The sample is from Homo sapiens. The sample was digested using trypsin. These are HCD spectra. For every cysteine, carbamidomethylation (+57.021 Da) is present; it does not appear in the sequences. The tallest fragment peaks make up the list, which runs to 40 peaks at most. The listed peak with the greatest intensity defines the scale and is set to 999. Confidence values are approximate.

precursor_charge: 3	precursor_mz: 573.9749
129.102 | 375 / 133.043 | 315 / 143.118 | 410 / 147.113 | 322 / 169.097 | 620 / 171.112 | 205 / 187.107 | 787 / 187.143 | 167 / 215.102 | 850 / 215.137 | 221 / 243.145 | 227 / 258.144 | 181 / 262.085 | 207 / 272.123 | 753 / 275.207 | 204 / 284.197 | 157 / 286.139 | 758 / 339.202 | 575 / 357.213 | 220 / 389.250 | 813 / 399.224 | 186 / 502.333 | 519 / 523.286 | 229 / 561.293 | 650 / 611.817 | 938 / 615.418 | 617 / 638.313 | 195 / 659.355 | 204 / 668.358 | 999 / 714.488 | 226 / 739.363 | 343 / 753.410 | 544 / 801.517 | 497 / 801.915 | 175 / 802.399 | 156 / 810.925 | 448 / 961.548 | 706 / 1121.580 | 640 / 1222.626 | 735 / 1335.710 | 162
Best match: VDGLLTCCSVLINKK
Certainty: 99%
Chemical formula: C73H130N20O23S2
Precursor error: -1.8 ppm
Intensity explained: 86%
From protein: N(G),N(G)-dimethylarginine dimethylaminohydrolase 1 (DDAH1, O94760)
Residues: 268-282
Neutral mass: 1718.903 Da
Residues the ladder does not order: none
Peak labels: y1-H2O 129.102; imm(C(cam)) 133.043; int GL-CO 143.118; y1 147.113; int GL 171.112; a2 187.107; int LT-CO 187.143; b2 215.102; int LT 215.137; int NK 243.145; int TC 262.085; b3 272.123; y2 275.207; int GLL 284.197; int DGL 286.139; y3 389.250; int DGLL 399.224; y4 502.333; y9^2 561.293; y10^2 611.817; y5 615.418; y11-H2O^2 659.355; y11^2 668.358; y6 714.488; y13^2 753.410; y7 801.517; y14-H2O^2 801.915; y14^2 810.925; y8 961.548; y9 1121.580; y10 1222.626; y11 1335.710